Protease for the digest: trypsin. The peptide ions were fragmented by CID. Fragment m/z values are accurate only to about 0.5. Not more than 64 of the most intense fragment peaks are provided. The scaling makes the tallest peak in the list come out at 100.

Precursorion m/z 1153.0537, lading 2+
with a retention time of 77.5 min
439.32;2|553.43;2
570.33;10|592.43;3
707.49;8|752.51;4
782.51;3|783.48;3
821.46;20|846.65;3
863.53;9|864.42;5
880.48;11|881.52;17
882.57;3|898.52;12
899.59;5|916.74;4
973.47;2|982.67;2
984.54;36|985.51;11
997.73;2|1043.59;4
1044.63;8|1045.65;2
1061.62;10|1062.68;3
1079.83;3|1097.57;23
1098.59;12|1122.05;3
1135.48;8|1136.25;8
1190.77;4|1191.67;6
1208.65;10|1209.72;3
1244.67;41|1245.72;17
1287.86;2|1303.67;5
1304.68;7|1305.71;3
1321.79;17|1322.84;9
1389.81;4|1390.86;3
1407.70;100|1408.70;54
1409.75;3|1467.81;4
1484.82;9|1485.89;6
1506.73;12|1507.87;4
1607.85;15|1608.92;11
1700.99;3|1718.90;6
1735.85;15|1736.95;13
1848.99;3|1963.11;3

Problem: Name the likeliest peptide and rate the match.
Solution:
1. DNINIQTVYFLYNDGTDATK (prob. 99%)

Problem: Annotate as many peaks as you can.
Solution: 439.32: b4-H2O; 553.43: b5-NH3; 570.33: b5; 592.43: y6; 707.49: y7; 782.51: b7-NH3; 821.46: y8; 880.48: b8-H2O; 881.52: b8-NH3; 882.57: b8-NH3 isotope; 898.52: b8; 899.59: b8 isotope; 984.54: y9; 985.51: y9 isotope; 1043.59: b9-H2O; 1044.63: b9-NH3; 1045.65: b9-NH3 isotope; 1061.62: b9; 1062.68: b9 isotope; 1097.57: y10; 1098.59: y10 isotope; 1190.77: b10-H2O; 1191.67: b10-NH3; 1208.65: b10; 1209.72: b10 isotope; 1244.67: y11; 1245.72: y11 isotope; 1303.67: b11-H2O; 1304.68: b11-NH3; 1305.71: b11-NH3 isotope; 1321.79: b11; 1322.84: b11 isotope; 1389.81: y12-H2O; 1390.86: y12-H2O isotope; 1407.70: y12; 1408.70: y12 isotope; 1467.81: b12-NH3; 1484.82: b12; 1485.89: b12 isotope; 1506.73: y13; 1507.87: y13 isotope; 1607.85: y14; 1608.92: y14 isotope; 1718.90: y15-NH3; 1735.85: y15; 1736.95: y15 isotope; 1848.99: y16; 1963.11: y17

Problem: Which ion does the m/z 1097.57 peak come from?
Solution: The ion y10 gives the peak at m/z 1097.57; it corresponds to the last 10 residues (LYNDGTDATK), charge 1+.

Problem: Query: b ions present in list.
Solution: b5, b8, b9, b10, b11 and b12.

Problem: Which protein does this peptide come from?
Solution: Oligopeptide transport system substrate-binding protein (SAMN02745229_00303, A0A1M5QH46, Butyrivibrio fibrisolvens), residues 418 to 437.